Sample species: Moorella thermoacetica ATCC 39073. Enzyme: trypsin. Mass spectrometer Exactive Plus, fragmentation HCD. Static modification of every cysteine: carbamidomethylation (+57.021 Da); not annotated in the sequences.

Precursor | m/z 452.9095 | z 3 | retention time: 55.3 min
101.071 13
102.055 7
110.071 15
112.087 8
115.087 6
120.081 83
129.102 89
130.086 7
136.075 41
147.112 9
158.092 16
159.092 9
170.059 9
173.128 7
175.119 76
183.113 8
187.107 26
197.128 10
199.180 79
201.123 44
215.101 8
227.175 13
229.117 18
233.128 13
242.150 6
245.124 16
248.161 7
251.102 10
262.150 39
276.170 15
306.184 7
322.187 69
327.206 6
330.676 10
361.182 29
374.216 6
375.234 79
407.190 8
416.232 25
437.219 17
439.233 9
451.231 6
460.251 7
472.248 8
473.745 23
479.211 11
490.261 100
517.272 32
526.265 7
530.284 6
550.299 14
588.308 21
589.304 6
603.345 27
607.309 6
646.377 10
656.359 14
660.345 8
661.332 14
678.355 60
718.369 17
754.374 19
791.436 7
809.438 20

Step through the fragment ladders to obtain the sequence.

The uncharged mass of the precursor at m/z 452.9095 (3+) is 1355.707 Da.

y ions read from the C-terminal end; the starting point is water plus a proton (19.018):
y1 175.119: +156.101 = R
y2 262.150: +87.031 = S
y3 375.234: +113.084 = L/I
y4 490.261: +115.027 = D
y5 603.345: +113.084 = L/I
y6 718.369: +115.024 = D
What remains between the final y ion and the whole peptide (MH+)? 638.34 = an unresolved gap

b fragments, read from the N-terminus, starting with one proton (1.007):
b2 276.170: +275.163 = tentatively F + K, order unknown
b3 439.233: +163.063 = Y
b4 526.265: +87.032 = S
b6 754.374: +228.109 = tentatively D + L/I, or E + V, or M + P, order unknown

Joining the ladders at b 526.265 and y 718.369: 113.09 = L/I

These singly charged ions give only part of the sequence: {275.163}YSLDLDLSR. Read L as L or I.

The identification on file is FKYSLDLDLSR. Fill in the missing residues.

FK accounts for the 275.163 gap (calc. 275.163).
Calculated mass 1355.709 Da; observed 1355.707 Da.

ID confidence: near certain, 99%
Marked peaks:
- 112.087: imm. R-NH3
- 120.081: imm. F
- 136.075: imm. Y
- 158.092: y1-NH3
- 173.128: internal SL-CO
- 175.119: y1
- 183.113: internal SL-H2O
- 201.123: internal SL
- 229.117: internal LD
- 245.124: y2-NH3
- 251.102: internal YS
- 262.150: y2
- 276.170: b2
- 375.234: y3
- 416.232: y7(2+)
- 439.233: b3
- 451.231: y8-NH3(2+)
- 472.248: y4-H2O
- 479.211: internal YSLD
- 490.261: y4
- 526.265: b4
- 603.345: y5
- 718.369: y6
- 754.374: b6